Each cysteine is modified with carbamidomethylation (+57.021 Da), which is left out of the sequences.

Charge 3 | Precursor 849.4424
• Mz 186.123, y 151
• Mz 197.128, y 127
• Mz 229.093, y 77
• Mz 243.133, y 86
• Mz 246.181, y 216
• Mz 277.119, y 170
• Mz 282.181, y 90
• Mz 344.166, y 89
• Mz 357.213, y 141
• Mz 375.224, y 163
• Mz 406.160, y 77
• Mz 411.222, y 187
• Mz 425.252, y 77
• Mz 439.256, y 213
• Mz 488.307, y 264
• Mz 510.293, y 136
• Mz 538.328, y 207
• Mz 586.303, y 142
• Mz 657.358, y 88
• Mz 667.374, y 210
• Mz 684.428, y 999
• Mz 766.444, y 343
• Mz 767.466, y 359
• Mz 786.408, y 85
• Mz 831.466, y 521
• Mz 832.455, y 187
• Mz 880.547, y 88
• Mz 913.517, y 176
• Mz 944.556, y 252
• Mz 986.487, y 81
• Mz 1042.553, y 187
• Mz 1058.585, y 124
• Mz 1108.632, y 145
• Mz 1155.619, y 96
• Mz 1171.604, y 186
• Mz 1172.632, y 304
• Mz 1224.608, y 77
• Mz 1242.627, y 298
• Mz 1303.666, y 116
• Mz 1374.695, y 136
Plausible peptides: {"AGKPALEVFEEAMNNIM[Oxidation]PVLEVK at M+1": "99%"}
Calculated monoisotopic mass: 2544.2968 Da
Cleavages seen: 16 of 22
Source protein: Small ribosomal subunit protein uS7 (rpsG, B0MHE8)
Position in protein: 73-95
Protein's organism: Anaerostipes caccae
Observed mass: 2545.305 Da (M+1 peak)
Residues the ladder does not order: A1-A5, P18-V19, V22-K23
Peak labels:
* 684.428 = y6
* 831.466 = y7
* 767.466 = y7-64
* 766.444 = b8
* 1172.632 = y10
* 1242.627 = b12
* 488.307 = y4
* 944.556 = y8
* 246.181 = y2
* 439.256 = int. PVLE
* 667.374 = b7
* 538.328 = b6
* 1042.553 = b10
* 411.222 = int. PALE
* 1171.604 = b11
* 913.517 = b9
* 277.119 = int. FE
* 375.224 = y3
* 186.123 = int. GK
* 1108.632 = y10-64
* 586.303 = b11(2+)
* 357.213 = y3-18
* 510.293 = int. PALEV
* 1374.695 = y12
* 197.128 = int. PV
* 1058.585 = y9
* 1303.666 = y11
* 1155.619 = y10-17
* 282.181 = int. PAL
* 344.166 = int. M[Oxidation]PV
* 880.547 = y8-64
* 657.358 = int. PALEVF
* 243.133 = int. LE
* 229.093 = int. NN
* 1224.608 = b12-18
* 425.252 = b5
* 406.160 = int. FEE

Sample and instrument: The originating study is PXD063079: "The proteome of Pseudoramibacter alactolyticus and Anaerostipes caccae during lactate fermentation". The study covers Anaerostipes caccae and Pseudoramibacter alactolyticus. Sample conditions: material: cells; time: mid-exponential phase. Peptides were generated by digestion with trypsin. Peptides were fragmented with HCD and the spectra were recorded on Q Exactive.